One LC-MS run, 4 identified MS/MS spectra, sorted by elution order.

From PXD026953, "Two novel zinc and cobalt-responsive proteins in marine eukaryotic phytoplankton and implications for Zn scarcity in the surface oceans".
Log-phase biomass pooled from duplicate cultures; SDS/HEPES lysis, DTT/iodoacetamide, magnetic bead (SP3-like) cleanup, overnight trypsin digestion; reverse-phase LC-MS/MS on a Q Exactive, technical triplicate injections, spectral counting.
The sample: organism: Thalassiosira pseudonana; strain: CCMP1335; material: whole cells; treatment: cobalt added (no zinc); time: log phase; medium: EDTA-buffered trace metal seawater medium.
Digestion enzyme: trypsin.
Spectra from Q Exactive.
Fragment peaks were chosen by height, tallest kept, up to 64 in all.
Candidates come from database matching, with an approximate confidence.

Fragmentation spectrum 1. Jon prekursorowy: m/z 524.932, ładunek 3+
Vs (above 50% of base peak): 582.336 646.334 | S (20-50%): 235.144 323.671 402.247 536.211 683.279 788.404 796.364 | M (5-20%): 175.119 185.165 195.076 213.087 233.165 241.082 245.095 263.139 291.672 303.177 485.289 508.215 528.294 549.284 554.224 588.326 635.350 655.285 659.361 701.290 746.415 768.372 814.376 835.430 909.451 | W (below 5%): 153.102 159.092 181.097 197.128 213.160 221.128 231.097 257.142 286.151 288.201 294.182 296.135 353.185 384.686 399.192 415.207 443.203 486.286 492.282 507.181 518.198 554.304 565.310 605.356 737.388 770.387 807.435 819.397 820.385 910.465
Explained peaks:
175.119: y1+
231.097: a2+
241.082: b2-H2O+
245.095: int(PM[Oxidation])
286.151: y2-NH3+
291.672: y5-CH4SO++
296.135: int(GTH)
303.177: y2+
323.671: y5++
402.247: y3+
443.203: int(GTHF)
536.211: b5-H2O+
549.284: y4+
554.224: b5+
582.336: y5-CH4SO+
646.334: y5+
683.279: b6-H2O+
701.290: b6+
796.364: b7-H2O+
814.376: b7+
909.451: b8-H2O+
Putative peptide: EEGTHFIIPM[Oxidation]VQR (very high, 99%)
PTMs: oxidation on M10 | Bond coverage: 8 of 12 | Observed mass: 1571.774 Da

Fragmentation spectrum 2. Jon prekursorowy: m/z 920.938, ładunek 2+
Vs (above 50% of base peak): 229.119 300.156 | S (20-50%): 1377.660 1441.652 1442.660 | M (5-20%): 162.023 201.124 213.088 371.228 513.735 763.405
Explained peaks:
201.124: a2+
213.088: int(PD)
229.119: b2+
300.156: b3+
371.228: y3-H2O+
763.405: y7+
1377.660: y13-CH4SO+
1441.652: y13+
1442.660: y13+ isotope
Putative peptide: VEAVPDSTYDM[Oxidation]IGGLEK at M+1 (high, 90%)
PTMs: oxidation on M11 | Bond coverage: 4 of 16 | Observed mass: 1839.861 Da (M+1 peak)

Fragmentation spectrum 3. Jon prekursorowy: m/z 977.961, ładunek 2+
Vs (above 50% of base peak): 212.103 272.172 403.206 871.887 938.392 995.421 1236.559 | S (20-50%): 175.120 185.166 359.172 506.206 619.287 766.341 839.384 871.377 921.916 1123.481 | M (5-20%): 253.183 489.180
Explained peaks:
175.120: y1+
185.166: a2+
212.103: int(PN)
359.172: int(PNF)
403.206: y4+
506.206: int(PNFM[Oxidation])
619.287: y6+
766.341: y7+
839.384: y16-CH4SO++
871.377: y16++
938.392: y9+
995.421: y10+
1123.481: y11+
1236.559: y12+
Putative peptide: VIPNFM[Oxidation]LQGGDFTDGNGR at M+1 (very high, 98%)
PTMs: oxidation on M6 | Bond coverage: 9 of 17 | Observed mass: 1953.907 Da (M+1 peak)

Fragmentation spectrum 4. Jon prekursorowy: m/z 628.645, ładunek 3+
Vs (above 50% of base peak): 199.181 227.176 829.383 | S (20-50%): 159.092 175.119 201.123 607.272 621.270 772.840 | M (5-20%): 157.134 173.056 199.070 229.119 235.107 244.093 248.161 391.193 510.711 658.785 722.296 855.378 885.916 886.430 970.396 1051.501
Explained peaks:
175.119: y1+
199.181: a2+
201.123: int(LD-CO)
227.176: b2+
229.119: int(LD)
391.193: y3+
607.272: y5+
658.785: y12++
722.296: y6+
772.840: y14++
829.383: y15++
885.916: y16++
Putative peptide: ILLLDEATSALDSESER plus a sodium ion in place of a proton (+21.982 Da), site not determined (high, 90%)
Observed mass: 1882.913 Da